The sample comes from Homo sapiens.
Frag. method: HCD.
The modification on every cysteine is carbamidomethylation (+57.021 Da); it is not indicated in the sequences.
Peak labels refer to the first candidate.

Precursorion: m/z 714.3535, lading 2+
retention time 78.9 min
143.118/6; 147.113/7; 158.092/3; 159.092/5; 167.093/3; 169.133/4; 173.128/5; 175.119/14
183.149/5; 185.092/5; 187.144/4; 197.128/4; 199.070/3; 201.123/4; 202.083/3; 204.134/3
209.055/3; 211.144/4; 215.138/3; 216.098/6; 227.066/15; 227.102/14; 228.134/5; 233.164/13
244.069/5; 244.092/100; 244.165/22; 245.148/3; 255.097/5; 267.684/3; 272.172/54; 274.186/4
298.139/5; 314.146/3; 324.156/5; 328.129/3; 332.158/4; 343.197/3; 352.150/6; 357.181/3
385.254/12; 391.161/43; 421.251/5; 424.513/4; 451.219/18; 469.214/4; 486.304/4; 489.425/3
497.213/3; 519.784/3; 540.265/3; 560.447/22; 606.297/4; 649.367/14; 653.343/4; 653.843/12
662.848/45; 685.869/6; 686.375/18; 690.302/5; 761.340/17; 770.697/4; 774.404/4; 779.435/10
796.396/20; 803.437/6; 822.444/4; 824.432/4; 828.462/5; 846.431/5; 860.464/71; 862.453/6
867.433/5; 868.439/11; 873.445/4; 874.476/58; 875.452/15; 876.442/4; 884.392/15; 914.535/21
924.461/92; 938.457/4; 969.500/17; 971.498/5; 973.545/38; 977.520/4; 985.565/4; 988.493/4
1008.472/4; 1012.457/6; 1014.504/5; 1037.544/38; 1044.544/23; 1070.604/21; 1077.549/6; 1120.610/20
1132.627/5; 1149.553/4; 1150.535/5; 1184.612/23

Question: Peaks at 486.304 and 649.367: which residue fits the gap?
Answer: The step is 163.063; tyrosine (Y) has residue mass 163.063 and matches it.

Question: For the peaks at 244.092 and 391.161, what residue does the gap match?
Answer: Difference 147.069, in line with phenylalanine (F) (residue mass 147.068).

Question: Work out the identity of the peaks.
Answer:
175.119 → y_1 +R
272.172 → y_2 +P
385.254 → y_3 +L
486.304 → y_4 +T
649.367 → y_5 +Y
796.396 → y_6 +M(ox)
867.433 → y_7 +A
924.461 → y_8 +G
1037.544 → y_9 +L
1184.612 → y_10 +F
244.092 → b_2 +DQ
391.161 → b_3 +F
158.092 → y_1-NH3
803.437 → y_7-CH4SO
860.464 → y_8-CH4SO
973.545 → y_9-CH4SO
1120.610 → y_10-CH4SO
227.066 → b_2-NH3
216.098 → a_2

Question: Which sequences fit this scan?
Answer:
* DQFLGAM(ox)YTLPR (confidence 0.99)

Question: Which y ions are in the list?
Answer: y1, y2, y3, y4, y5, y6, y7, y8, y9 and y10.

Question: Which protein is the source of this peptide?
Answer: Lysine-specific histone demethylase 1A (KDM1A, O60341), residues 827 to 838.

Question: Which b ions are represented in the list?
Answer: b2 and b3.